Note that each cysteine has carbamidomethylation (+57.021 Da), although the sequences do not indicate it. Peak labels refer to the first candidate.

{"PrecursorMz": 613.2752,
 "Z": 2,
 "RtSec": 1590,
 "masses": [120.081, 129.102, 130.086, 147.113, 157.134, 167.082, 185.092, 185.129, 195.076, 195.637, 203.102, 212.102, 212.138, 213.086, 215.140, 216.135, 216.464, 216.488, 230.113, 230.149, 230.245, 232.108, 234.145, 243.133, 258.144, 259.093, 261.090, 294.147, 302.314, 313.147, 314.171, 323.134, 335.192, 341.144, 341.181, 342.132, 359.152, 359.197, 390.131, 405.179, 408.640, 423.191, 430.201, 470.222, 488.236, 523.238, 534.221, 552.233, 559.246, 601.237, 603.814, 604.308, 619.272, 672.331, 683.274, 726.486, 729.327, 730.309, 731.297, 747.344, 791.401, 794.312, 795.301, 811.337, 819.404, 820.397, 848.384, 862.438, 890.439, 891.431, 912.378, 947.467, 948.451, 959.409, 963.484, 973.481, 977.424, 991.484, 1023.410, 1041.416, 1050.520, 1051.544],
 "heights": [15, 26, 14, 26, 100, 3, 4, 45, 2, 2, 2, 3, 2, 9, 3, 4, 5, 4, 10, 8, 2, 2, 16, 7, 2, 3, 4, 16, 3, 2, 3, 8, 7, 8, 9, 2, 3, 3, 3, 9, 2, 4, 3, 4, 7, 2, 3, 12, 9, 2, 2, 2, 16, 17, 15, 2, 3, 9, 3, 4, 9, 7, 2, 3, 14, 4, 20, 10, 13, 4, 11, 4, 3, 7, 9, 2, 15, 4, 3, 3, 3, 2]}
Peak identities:
147.113	y1+
294.147	y2+
423.191	y3+
552.233	y4+
683.274	y5+
811.337	y6+
912.378	y7+
1041.416	y8+
185.129	b2+
314.171	b3+
129.102	y1-H2O+
130.086	y1-NH3+
230.149	y2-CH4SO+
405.179	y3-H2O+
488.236	y4-CH4SO+
534.221	y4-H2O+
619.272	y5-CH4SO+
794.312	y6-NH3+
848.384	y7-CH4SO+
977.424	y8-CH4SO+
1023.410	y8-H2O+
157.134	a2+
212.102	int TQ-H2O
215.140	int LE-CO
230.113	int TQ
243.133	int LE
259.093	int EE
261.090	int ME
390.131	int MEE
Proposed peptide: ALETQMEEM[+15.9949]K
P(correct): 99%
Close rivals: none found
Molecular formula: C49H84N12O20S2
Monoisotopic mass: 1224.5366 Da
Mass error: -0.6 ppm
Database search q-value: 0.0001
Source protein: Myosin-11 (Myh11, O08638)
Location: 1536-1545
Species: Mus musculus
Precursor neutral mass: 1224.536 Da
Order not shown by the fragments: A1-L2
Likely co-fragmented peptide: ASRDEIFATSK (2+, m/z 612.81): y2+ 234.145, y3+ 335.192, b4+ 430.201, b5+ 559.246, b6+ 672.331, b7+ 819.404, b8+ 890.439, b9+ 991.484

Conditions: Species of origin: Mus musculus. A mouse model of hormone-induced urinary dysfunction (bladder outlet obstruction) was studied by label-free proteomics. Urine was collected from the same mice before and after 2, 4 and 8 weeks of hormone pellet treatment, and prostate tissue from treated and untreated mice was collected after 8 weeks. Sample details: material: prostate; treatment: untreated; time: 8 weeks. Protein digestion was performed with trypsin. Measured on Q Exactive (HCD).